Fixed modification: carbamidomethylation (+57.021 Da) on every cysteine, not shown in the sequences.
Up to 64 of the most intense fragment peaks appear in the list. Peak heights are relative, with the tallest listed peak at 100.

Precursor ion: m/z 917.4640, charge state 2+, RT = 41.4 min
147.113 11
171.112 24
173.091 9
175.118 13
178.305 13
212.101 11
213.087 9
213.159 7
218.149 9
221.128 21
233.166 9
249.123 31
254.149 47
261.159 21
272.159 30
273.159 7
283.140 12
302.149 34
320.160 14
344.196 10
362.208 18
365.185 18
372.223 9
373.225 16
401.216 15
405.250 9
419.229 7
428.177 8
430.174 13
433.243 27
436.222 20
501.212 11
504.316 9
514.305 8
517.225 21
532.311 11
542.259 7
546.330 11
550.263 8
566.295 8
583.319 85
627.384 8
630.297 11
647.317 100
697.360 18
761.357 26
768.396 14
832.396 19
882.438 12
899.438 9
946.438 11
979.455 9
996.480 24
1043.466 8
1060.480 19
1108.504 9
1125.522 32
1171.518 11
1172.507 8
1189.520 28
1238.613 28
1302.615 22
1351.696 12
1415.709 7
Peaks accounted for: none made
Putative peptide: unidentified
Precursor neutral mass: 1832.913 Da

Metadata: Sample details: organism: Meandrina meandrites; material: coral nubbin (tissue with skeleton). The proteins underwent trypsin digestion. The peptides were measured on Orbitrap Fusion Lumos.